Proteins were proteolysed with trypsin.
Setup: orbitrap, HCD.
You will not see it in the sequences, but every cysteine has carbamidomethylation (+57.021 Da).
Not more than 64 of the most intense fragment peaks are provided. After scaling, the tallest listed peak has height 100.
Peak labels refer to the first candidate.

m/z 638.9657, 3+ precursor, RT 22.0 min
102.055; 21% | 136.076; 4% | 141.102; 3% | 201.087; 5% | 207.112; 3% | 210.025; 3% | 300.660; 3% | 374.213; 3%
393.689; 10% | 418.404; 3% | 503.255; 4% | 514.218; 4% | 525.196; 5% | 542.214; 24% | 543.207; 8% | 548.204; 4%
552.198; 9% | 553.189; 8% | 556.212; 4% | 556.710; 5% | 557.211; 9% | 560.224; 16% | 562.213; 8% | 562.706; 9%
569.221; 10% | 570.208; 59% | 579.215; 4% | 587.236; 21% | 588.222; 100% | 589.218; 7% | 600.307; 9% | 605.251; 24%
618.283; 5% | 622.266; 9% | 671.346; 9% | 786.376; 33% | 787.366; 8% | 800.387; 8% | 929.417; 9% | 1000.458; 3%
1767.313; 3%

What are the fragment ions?
Imm-E 102.055, b6++ 300.660, y4 374.213, y8++ 393.689, y5 503.255, b6 600.307, y6 618.283, b7 671.346, y8 786.376, b8 800.387, b9 929.417, b10 1000.458

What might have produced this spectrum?
RVSAGEAEEAEPADEGAAR
Conf.: very strong, 99%

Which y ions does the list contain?
y4, y5, y6 and y8.

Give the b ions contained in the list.
b6, b7, b8, b9 and b10.

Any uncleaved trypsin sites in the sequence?
Missed sites: 1, after R1.

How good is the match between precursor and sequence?
Calculated m/z: 638.9644; error: +2.0 ppm.